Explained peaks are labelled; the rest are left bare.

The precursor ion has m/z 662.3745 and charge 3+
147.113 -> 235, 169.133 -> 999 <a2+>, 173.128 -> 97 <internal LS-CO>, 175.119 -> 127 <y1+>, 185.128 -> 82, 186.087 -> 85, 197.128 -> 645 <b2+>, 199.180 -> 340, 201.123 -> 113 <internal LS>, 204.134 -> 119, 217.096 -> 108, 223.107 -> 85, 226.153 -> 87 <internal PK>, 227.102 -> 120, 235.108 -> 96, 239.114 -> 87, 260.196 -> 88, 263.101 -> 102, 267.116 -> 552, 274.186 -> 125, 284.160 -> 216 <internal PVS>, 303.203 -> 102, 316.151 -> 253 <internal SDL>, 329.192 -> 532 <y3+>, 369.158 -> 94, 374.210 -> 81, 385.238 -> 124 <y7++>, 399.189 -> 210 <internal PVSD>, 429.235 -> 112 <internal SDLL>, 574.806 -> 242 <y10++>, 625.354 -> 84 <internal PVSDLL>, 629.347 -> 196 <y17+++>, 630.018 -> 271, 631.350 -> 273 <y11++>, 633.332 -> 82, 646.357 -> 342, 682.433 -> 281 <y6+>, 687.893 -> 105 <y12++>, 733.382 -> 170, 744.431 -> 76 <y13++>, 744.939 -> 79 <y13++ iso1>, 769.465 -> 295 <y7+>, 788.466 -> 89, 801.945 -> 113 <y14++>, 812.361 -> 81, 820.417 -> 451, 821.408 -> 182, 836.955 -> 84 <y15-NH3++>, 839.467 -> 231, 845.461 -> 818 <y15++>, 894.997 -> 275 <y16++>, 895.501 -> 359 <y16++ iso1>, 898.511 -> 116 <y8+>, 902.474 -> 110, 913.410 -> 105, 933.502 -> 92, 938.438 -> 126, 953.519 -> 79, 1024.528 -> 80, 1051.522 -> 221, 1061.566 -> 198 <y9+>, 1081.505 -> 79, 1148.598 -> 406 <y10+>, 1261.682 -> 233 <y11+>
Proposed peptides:
1) VPVSDLLLSYESPKKPGR (0.99)
Monoisotopic mass: 1984.0993 Da
Error: +1.2 ppm
Explained intensity: 59%
Taxon: Homo sapiens
Observed mass: 1984.102 Da
Order taken from the database: P13-K15, P16-G17

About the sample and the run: In terms of species, the sample is from Homo sapiens. Experimental condition: material: cultured cells; fraction: HILIC fraction 11. Protease used: trypsin. Ions fragmented via HCD.